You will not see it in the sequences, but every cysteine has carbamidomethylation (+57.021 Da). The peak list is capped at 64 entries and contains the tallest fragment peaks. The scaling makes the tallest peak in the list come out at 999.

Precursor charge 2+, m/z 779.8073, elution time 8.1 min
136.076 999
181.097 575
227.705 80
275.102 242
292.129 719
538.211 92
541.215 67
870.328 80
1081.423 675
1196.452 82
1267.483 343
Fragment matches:
136.08: Y immonium
292.13: b2
1081.42: y9
1267.48: y11
275.10: b2-NH3
538.21: y4
1196.45: y10
870.33: y7
541.22: y9++
Candidates, best first: {"YQADPNTCACACK": "high, 90%"}
Modifications: only the fixed ones; Theoretical neutral mass: 1557.6010 Da; Precursor error: -0.6 ppm; Backbone bonds with an ion: 5 of 12; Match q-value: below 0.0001; Source protein: Lipoprotein (MXAN_0962, Q1DDQ0); Protein positions: 1094-1106; Observed mass: 1557.600 Da; Stretches of unproven order: Y1-Q2, P5-N6, T7-A9, C10-K13

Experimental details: Sample origin: Myxococcus xanthus DK 1622. Sample conditions: strain: DK1622 derivative. Proteolysis: trypsin. Analysis was carried out on Q Exactive.